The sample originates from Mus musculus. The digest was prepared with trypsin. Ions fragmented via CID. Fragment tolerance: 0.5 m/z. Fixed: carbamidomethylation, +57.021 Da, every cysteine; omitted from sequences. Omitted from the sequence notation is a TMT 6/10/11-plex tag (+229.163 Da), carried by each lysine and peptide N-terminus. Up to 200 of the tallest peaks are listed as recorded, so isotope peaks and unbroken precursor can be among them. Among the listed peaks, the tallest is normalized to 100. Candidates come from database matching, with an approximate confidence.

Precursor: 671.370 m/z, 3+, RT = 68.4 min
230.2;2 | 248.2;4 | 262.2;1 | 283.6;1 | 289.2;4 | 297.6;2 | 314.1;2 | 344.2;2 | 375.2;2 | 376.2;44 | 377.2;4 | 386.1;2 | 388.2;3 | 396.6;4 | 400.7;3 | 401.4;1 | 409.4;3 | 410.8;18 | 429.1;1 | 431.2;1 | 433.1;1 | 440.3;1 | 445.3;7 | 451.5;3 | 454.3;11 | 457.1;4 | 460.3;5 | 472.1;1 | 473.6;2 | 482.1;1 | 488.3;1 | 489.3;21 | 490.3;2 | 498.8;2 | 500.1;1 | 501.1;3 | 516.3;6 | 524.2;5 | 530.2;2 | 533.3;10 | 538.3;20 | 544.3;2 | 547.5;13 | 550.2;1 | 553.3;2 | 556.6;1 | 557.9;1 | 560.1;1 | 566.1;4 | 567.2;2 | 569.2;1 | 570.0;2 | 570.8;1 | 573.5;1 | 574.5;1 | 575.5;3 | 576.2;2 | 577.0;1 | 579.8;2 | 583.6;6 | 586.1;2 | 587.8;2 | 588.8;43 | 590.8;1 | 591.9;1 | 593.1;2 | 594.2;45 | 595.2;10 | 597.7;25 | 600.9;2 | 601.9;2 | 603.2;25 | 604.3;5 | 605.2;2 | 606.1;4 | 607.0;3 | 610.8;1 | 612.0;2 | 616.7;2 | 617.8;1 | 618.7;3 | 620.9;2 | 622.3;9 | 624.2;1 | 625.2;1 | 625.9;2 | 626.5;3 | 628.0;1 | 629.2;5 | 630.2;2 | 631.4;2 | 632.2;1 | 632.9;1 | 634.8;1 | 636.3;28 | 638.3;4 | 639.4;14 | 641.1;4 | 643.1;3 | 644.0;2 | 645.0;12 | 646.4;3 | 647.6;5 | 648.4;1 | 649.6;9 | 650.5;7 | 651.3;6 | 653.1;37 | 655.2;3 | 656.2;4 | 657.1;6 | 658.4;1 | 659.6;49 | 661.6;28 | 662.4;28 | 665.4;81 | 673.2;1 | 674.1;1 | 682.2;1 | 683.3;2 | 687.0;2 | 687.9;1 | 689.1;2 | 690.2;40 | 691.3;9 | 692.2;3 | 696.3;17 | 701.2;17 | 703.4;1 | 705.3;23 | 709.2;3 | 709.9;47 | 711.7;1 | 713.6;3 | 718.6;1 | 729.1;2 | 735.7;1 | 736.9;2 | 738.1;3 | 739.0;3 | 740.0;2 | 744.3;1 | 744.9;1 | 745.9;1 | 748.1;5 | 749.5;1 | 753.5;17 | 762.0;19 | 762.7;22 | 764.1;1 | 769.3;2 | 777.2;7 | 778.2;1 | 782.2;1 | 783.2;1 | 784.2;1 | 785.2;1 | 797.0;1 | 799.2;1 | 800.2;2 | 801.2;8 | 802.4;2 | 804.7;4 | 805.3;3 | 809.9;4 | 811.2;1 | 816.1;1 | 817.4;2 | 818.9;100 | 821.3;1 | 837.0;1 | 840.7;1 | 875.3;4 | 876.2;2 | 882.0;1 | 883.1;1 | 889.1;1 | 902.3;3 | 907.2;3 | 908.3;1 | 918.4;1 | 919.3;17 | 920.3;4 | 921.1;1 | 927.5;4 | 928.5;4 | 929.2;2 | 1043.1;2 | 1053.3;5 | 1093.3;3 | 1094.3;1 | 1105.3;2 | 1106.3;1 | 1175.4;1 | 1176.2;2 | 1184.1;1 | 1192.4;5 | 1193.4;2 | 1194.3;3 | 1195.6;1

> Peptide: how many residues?
The peptide has 13 residues.

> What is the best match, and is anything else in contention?
NLHPESWTQSNIK (very strong, 99%)

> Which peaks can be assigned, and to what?
376.2,y1 +K
489.3,y2 +I
603.2,y3 +N
690.2,y4 +S
919.3,y6 +TQ
1192.4,y8 +SW
709.9,y10^2 +PE
457.1,b2 +NL
594.2,b3 +H
410.8,b5^2 +PE
907.2,b6 +S
454.3,b6^2
1093.3,b7 +W
547.5,b7^2
597.7,b8^2 +T
705.3,b10^2 +QS
762.7,b11^2 +N
818.9,b12^2 +I
801.2,y5-17
538.3,b7-18^2
588.8,b8-18^2
696.3,b10-18^2
753.5,b11-18^2
661.6,y9^2 or b9^2
665.4,precursor-18^3
377.2,y1+i
490.3,y2+i
595.2,b3+i
604.3,y3+i
908.3,b6+i
920.3,y6+i
1094.3,b7+i
1193.4,y8+i

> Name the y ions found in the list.
y1, y2, y3, y4, y6, y8 and y10.

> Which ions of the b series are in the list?
b2, b3, b5, b6, b7, b8, b10, b11 and b12.